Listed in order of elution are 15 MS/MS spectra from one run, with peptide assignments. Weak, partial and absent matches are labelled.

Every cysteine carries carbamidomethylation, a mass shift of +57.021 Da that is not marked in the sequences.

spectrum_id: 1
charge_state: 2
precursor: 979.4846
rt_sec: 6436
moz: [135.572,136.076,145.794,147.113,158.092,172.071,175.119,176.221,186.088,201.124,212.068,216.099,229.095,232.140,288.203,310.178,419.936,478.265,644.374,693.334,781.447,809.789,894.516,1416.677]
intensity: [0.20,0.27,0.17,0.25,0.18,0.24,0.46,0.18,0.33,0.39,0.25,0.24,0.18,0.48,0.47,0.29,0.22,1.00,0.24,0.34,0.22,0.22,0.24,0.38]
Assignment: GNGQAIDEYDLHVGAELR isolated at M+1 - 90%
Theoretical neutral mass: 1955.9337 Da; Share of listed intensity explained: 44%; Species: Chlamydomonas reinhardtii
Marked peaks: y1 +R 175.12, y2 +L 288.20, y6 644.37, y8 +LH 894.52, y12 1416.68, b2 +GN 172.07, b3 +G 229.10, y1-NH3 158.09, b3-NH3 212.07, internal-GQ 186.09, Imm-Y 136.08

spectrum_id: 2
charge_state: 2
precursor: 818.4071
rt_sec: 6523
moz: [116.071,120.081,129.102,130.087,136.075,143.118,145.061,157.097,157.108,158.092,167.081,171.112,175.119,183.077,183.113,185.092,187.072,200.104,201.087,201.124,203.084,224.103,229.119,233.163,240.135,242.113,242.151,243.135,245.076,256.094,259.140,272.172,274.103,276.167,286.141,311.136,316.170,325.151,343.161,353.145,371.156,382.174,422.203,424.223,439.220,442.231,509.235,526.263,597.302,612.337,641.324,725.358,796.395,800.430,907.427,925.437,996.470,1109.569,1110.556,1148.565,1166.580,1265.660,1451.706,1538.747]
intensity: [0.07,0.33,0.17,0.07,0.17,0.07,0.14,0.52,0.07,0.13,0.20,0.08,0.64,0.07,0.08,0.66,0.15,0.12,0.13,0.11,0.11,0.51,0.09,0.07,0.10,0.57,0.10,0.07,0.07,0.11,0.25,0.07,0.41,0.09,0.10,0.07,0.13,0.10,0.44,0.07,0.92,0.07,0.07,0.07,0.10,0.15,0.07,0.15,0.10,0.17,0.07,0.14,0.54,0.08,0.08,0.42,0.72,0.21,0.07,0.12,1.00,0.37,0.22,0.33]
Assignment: PSGEVGLAEAQASYTR - 99%
Theoretical neutral mass: 1634.7900 Da; Share of listed intensity explained: 83%; Species: Chlamydomonas reinhardtii
Marked peaks: y1 +R 175.12, y2 +T 276.17, y4 +SY 526.26, y5 +A 597.30, y6 +Q 725.36, y7 +A 796.40, y8 +E 925.44, y9 +A 996.47, y10 +L 1109.57, y11 +G 1166.58, y12 +V 1265.66, y14 +GE 1451.71, y15 +S 1538.75, b2 +PS 185.09, b3 +G 242.11, b4 +E 371.16, y1-H2O 157.11, y1-NH3 158.09, y2-NH3 259.14, y3-NH3 422.20, y8-H2O 907.43, y11-H2O 1148.57, b2-H2O 167.08, b3-H2O 224.10, b4-H2O 353.15, b6-H2O 509.24, a2 157.10, a4 343.16, internal-GL-CO 143.12, internal-SG 145.06, internal-GL 171.11, internal-AE-H2O 183.08, internal-GE 187.07, internal-AQ 200.10, internal-AE 201.09, internal-EV-CO 201.12, internal-EV 229.12, internal-GLA 242.15, internal-SGE-H2O 256.09, internal-SGE 274.10, internal-GEV 286.14, Imm-Y 136.08

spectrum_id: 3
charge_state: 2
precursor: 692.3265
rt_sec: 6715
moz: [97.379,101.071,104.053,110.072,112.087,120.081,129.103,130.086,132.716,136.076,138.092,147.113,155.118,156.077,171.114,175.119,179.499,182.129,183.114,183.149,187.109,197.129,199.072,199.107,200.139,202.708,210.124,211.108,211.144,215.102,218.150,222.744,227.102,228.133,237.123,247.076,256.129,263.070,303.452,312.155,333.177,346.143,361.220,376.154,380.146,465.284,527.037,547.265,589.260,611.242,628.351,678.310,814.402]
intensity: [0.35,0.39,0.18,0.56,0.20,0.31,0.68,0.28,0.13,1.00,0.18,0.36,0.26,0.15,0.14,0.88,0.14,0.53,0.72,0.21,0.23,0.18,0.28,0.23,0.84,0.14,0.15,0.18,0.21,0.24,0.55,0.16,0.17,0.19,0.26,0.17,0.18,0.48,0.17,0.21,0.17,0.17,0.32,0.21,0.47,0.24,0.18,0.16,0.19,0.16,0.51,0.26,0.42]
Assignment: QVTYDVMDVDAK - 99%
Theoretical neutral mass: 1382.6388 Da; Share of listed intensity explained: 39%
Marked peaks: y1 +K 147.11, y2 +A 218.15, y3 +D 333.18, y5 +DV 547.27, y6 +M 678.31, b2 +QV 228.13, y1-H2O 129.10, y1-NH3 130.09, b2-H2O 210.12, b2-NH3 211.11, b3-NH3 312.16, b5-H2O 589.26, a1 101.07, a2 200.14, internal-DVM 346.14, internal-TYD 380.15, Imm-M 104.05, Imm-Y 136.08

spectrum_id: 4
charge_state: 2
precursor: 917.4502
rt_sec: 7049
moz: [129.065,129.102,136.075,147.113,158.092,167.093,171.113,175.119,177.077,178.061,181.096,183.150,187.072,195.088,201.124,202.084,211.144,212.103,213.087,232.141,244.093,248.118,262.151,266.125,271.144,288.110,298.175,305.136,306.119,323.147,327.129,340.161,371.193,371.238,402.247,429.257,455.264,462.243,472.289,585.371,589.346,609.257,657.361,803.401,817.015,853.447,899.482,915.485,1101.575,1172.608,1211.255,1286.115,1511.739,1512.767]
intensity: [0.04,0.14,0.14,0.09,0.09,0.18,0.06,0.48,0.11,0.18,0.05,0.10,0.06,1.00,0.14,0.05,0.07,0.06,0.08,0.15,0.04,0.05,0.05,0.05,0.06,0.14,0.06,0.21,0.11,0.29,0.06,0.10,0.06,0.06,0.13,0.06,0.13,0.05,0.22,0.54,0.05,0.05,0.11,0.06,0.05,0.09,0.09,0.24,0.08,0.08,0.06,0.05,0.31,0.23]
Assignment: GHQPNQAADTGGDIPLSR - 99%
Theoretical neutral mass: 1832.8765 Da; Share of listed intensity explained: 64%; Species: Chlamydomonas reinhardtii
Marked peaks: y1 +R 175.12, y2 +S 262.15, y4 +PL 472.29, y5 +I 585.37, y9 915.49, y12 +AAD 1172.61, y15 +PNQ 1511.74, b2 +GH 195.09, b3 +Q 323.15, y1-NH3 158.09, y4-NH3 455.26, b2-H2O 177.08, b3-H2O 305.14, b3-NH3 306.12, a2 167.09, internal-IP-CO 183.15, internal-AD 187.07, internal-LS 201.12, internal-IP 211.14, internal-PN 212.10, internal-HQ 266.13, internal-PLS 298.18, internal-QPN 340.16

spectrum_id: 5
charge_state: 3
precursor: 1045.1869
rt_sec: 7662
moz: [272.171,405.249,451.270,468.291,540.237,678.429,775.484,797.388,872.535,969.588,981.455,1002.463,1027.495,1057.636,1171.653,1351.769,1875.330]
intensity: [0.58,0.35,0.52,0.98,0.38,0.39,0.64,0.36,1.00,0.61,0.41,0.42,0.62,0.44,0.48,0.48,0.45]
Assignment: TTHERPVGGGTYNSGNFWDSPPPPLPPVR isolated at M+1 - 55%
Marked peaks: y4 468.29, y6 +PL 678.43, y7 +P 775.48, y8 +P 872.54, y9 +P 969.59, y11 +DS 1171.65, b18 2+ 981.46, y4-NH3 451.27, internal-PPPL 405.25

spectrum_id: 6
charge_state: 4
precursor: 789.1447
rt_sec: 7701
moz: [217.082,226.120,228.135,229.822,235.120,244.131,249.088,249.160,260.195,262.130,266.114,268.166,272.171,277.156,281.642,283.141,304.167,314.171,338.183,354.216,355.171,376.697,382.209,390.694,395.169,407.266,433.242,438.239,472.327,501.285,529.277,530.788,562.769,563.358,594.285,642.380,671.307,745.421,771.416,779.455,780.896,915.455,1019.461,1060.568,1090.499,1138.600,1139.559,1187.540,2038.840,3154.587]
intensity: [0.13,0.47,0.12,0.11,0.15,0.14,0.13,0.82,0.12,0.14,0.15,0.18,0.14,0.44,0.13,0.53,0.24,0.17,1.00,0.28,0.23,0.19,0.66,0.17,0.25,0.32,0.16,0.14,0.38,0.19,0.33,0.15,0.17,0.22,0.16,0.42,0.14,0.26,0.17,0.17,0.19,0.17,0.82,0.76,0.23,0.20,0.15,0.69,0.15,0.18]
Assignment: HAADKWALDDVVMSSEVTHPPKDFESLK isolated at M+1 - 60%
Marked peaks: y2 +LK 260.20, y9 1060.57, y9 2+ 530.79, b4 395.17, b5 2+ +K 262.13, b6 2+ +W 355.17, b7 2+ +A 390.69

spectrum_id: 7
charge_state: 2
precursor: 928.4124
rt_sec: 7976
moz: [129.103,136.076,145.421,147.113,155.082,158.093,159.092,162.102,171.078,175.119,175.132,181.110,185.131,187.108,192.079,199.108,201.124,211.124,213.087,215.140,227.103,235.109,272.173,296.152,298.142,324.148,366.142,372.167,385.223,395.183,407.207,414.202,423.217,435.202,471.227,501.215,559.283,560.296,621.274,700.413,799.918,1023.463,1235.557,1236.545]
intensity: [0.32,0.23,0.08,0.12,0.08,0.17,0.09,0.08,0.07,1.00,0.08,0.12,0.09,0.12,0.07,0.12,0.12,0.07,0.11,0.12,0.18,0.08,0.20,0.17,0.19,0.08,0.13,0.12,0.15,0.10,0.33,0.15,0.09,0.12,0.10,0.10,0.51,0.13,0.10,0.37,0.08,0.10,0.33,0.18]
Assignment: PEAHWPDFAMDAPTDR - 85%
Theoretical neutral mass: 1854.7995 Da; Share of listed intensity explained: 52%; Species: Chlamydomonas reinhardtii
Marked peaks: y1 +R 175.12, y5 559.28, y9 1023.46, y11 +PD 1235.56, b2 +PE 227.10, b3 +A 298.14, b4 +H 435.20, b5 +W 621.27, y1-NH3 158.09, y4-NH3 471.23, a2 199.11, a4 407.21, internal-PD 213.09, internal-HW-CO 296.15, internal-HW 324.15, internal-AHW 395.18, Imm-W 159.09

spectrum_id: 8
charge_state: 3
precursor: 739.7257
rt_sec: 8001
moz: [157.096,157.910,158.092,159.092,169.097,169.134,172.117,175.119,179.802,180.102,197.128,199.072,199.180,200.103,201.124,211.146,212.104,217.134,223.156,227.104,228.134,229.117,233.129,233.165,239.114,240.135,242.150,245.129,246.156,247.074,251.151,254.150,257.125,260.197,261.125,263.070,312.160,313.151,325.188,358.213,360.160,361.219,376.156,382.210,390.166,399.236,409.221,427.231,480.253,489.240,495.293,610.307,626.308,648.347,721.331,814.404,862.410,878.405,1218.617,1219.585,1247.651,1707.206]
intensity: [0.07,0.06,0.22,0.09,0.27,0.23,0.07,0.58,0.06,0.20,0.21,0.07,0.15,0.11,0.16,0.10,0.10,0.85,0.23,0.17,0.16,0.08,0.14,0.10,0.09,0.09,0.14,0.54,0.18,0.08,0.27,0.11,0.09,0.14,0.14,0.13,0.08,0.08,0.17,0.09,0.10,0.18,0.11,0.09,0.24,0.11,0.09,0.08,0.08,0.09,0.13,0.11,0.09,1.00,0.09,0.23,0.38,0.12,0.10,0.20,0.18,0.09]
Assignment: PFIAAGIYHTQVGVDPAYAAR - 85%
Theoretical neutral mass: 2216.1378 Da; Share of listed intensity explained: 35%; Species: Chlamydomonas reinhardtii
Marked peaks: y1 +R 175.12, y2 +A 246.16, y4 +YA 480.25, y6 +PA 648.35, b2 +PF 245.13, b3 +I 358.21, y1-NH3 158.09, a2 217.13, internal-AAG 200.10, internal-AGI 242.15

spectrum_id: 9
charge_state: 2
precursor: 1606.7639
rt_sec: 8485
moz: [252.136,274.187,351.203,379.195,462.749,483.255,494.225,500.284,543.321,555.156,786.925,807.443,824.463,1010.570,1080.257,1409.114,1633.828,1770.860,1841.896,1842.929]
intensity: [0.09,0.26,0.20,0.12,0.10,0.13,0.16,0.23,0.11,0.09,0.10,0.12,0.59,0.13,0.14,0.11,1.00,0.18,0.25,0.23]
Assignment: EPAVDDETGEIVDAHPSFYESVPGGLPEVR isolated at M+1 - 60%
Marked peaks: y2 +VR 274.19, y4 +PE 500.28, y8 824.46, y10 +SV 1010.57, y15 1633.83, y16 +H 1770.86, y17 +A 1841.90, y4-NH3 483.26, y8-NH3 807.44, b4-H2O 379.20, b5-H2O 494.23

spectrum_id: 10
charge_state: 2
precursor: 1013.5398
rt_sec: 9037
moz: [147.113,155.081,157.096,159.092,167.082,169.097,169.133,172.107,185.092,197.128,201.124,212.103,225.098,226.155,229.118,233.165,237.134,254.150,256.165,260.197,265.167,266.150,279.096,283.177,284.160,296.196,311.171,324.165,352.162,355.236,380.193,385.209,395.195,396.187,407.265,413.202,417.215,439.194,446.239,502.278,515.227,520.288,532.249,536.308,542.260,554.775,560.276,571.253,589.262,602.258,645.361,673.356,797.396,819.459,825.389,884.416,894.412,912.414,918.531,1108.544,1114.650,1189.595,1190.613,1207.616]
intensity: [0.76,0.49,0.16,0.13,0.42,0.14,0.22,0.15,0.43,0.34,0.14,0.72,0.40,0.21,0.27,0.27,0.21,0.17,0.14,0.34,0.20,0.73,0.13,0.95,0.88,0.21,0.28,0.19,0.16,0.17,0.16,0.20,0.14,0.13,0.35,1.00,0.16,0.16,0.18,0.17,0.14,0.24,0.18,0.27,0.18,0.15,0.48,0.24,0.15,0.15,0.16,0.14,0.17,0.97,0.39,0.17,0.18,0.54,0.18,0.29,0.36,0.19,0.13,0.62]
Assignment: GPGVYDVHSPVVPSVEFIK - 99%
Theoretical neutral mass: 2025.0571 Da; Share of listed intensity explained: 67%
Marked peaks: y1 +K 147.11, y2 +I 260.20, y3 +F 407.27, y4 +E 536.31, y7 +PSV 819.46, y8 +V 918.53, y10 +PV 1114.65, b2 +GP 155.08, b3 +G 212.10, b4 +V 311.17, b6 +YD 589.26, b8 +VH 825.39, b9 +S 912.41, b11 +PV 1108.54, b11 2+ 554.78, b12 +V 1207.62, b6-H2O 571.25, b9-H2O 894.41, b12-H2O 1189.60, a4 283.18, a8 797.40, internal-PGV 254.15, internal-SPV-H2O 266.15, internal-SPV 284.16, internal-PVV 296.20, internal-VHS 324.17, internal-DVH 352.16, internal-PSVE 413.20, internal-PGVY 417.22, internal-DVHS 439.19, internal-YDVH 515.23, internal-PSVEF 560.28, internal-PSVEFI 673.36

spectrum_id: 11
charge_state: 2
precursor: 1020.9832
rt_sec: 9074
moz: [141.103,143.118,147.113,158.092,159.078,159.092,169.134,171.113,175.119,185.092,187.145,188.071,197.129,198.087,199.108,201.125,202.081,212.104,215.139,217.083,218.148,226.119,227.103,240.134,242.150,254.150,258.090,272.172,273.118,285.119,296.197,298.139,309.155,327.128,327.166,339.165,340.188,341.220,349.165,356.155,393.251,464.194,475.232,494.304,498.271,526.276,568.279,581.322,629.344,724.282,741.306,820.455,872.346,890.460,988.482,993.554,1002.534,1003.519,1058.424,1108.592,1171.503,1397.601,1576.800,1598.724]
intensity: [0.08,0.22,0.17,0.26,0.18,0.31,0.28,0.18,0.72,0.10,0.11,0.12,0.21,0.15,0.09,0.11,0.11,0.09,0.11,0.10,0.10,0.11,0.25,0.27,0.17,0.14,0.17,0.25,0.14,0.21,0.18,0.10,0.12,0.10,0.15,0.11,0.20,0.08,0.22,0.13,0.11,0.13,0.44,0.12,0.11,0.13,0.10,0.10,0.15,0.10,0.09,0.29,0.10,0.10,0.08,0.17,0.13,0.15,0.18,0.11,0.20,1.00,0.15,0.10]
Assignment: GIASNTVPELWMSCMSTR isolated at M+1 - 80%; else GIASN(+0.98)TVPELWMSCMSTR - 10%
Either deamidation, or the instrument picked a heavier isotope.
Marked peaks (first sequence): y1 +R 175.12, y6 741.31, y7 +M 872.35, y8 +W 1058.42, y9 +L 1171.50, y11 +PE 1397.60, b2 +GI 171.11, b3 +A 242.15, y1-NH3 158.09, y6-NH3 724.28, a2 143.12, internal-ASN 273.12, internal-PEL 340.19, Imm-W 159.09

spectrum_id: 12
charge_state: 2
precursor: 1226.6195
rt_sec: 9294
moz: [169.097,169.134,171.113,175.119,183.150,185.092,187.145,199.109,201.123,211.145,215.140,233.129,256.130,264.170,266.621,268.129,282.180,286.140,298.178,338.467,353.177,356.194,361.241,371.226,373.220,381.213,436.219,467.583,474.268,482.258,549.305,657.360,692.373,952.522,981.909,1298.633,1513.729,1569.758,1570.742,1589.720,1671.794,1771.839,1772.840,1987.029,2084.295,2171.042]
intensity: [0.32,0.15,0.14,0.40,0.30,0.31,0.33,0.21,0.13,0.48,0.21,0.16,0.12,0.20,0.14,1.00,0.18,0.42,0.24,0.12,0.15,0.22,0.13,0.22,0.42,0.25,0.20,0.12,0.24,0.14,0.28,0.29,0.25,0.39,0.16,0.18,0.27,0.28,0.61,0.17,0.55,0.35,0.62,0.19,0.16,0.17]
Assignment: LPAPSTITTGNTCAN(+0.98)FLAFTPTR - 98%
Theoretical neutral mass: 2451.2104 Da; Share of listed intensity explained: 70%
Marked peaks: y1 +R 175.12, y3 +PT 373.22, y4 +T 474.27, y6 +AF 692.37, y8 +FL 952.52, y11 +CAN(+0.98) 1298.63, y13 +NT 1513.73, y14 +G 1570.74, y15 +T 1671.79, y16 +T 1772.84, y20 2171.04, b2 +LP 211.15, b3 +A 282.18, y3-NH3 356.19, b3-H2O 264.17, b6-H2O 549.31, a2 183.15, internal-PA 169.10, internal-TP-CO 171.11, internal-PS 185.09, internal-TI-CO 187.15, internal-TP 199.11, internal-TI 215.14, internal-APS 256.13, internal-PST-H2O 268.13, internal-PST 286.14

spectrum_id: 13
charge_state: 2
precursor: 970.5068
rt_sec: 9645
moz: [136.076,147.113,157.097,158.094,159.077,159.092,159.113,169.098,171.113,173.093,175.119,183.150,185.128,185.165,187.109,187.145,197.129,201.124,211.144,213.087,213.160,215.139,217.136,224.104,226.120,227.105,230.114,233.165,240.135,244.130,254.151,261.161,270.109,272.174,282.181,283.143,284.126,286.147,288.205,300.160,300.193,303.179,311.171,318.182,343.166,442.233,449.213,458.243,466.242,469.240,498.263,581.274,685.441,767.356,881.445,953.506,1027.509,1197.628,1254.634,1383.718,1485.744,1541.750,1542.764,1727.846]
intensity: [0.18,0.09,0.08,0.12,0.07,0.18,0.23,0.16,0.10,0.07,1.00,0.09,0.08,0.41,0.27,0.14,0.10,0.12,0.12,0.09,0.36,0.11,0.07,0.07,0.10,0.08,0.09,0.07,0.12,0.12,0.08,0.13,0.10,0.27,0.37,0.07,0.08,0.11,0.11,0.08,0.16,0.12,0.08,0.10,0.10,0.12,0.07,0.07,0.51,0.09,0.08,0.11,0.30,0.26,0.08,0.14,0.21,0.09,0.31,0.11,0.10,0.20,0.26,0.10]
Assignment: IVSVGTEGGIFIWDYQR - 99%
Theoretical neutral mass: 1938.9840 Da; Share of listed intensity explained: 65%
Marked peaks: y1 +R 175.12, y2 +Q 303.18, y3 +Y 466.24, y4 +D 581.27, y5 +W 767.36, y7 +FI 1027.51, y9 +GI 1197.63, y10 +G 1254.63, y13 +GTE 1541.75, y15 +SV 1727.85, b2 +IV 213.16, b3 +S 300.19, y1-NH3 158.09, y2-NH3 286.15, y3-NH3 449.21, b3-H2O 282.18, a2 185.17, internal-VG 157.10, internal-GT 159.08, internal-VS-CO 159.11, internal-VS-H2O 169.10, internal-GI 171.11, internal-VS 187.11, internal-SVG-H2O 226.12, internal-IF-CO 233.17, internal-SVG 244.13, internal-IF 261.16, internal-GIF 318.18, Imm-Y 136.08, Imm-W 159.09, y13 isotope 1542.76

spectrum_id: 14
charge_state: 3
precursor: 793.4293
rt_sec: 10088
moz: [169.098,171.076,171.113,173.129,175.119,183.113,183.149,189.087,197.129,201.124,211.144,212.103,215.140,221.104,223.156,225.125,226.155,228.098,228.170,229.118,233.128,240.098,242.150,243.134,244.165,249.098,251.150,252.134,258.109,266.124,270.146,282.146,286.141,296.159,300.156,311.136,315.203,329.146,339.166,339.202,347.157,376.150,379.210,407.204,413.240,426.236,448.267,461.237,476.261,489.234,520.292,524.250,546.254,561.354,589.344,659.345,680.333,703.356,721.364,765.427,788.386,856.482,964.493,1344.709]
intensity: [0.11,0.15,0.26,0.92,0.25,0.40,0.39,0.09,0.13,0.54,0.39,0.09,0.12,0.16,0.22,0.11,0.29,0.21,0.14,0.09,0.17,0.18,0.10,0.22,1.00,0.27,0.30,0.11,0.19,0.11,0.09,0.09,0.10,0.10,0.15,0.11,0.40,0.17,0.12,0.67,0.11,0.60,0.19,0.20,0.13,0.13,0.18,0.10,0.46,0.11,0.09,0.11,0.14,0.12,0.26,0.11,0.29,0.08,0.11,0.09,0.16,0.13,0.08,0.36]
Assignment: VTSSAPLQHLPYDLGLELEAPK - 90%
Theoretical neutral mass: 2377.2529 Da; Share of listed intensity explained: 53%
Marked peaks: y2 +PK 244.17, y3 +A 315.20, y8 856.48, y12 1344.71, b2 +VT 201.12, b9 2+ 461.24, y2-H2O 226.16, y4-H2O 426.24, b2-H2O 183.11, b3-H2O 270.15, a2 173.13, internal-GLE-H2O 282.15, internal-DLG 286.14, internal-GLE 300.16, internal-PLQ 339.20, internal-TSSA 347.16, internal-PYD 376.15, internal-LQH 379.21, internal-LGLE 413.24, internal-PLQH 476.26, internal-LPYD 489.23, internal-PYDLG 546.25, internal-PLQHL 589.34, internal-PYDLGL 659.35

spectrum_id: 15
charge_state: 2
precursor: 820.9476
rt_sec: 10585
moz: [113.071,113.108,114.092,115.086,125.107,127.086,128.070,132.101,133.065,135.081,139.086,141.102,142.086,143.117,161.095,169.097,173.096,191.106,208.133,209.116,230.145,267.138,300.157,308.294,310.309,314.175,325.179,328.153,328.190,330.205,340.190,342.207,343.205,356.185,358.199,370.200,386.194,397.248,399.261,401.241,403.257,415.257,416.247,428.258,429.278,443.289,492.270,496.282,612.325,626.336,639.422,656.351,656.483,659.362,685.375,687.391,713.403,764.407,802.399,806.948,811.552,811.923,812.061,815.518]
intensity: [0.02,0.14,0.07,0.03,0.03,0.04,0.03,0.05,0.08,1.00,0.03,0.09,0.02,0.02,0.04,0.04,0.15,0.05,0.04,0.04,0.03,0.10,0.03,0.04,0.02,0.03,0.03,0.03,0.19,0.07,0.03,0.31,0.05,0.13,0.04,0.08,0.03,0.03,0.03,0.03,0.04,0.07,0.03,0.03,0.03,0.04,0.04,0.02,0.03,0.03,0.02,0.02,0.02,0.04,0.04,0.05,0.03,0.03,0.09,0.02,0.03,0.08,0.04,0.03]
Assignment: no reliable match

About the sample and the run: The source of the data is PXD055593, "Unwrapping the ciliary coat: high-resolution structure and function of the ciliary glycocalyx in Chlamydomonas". This one is from Chlamydomonas reinhardtii. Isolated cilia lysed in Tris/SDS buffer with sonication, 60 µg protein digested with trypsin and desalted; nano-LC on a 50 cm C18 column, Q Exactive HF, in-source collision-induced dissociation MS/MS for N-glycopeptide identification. Conditions of this sample: strain: M32; genotype: wild type; material: isolated cilia. Digested with trypsin. Mass spectrometer: Q Exactive HF. Fragmentation method: HCD.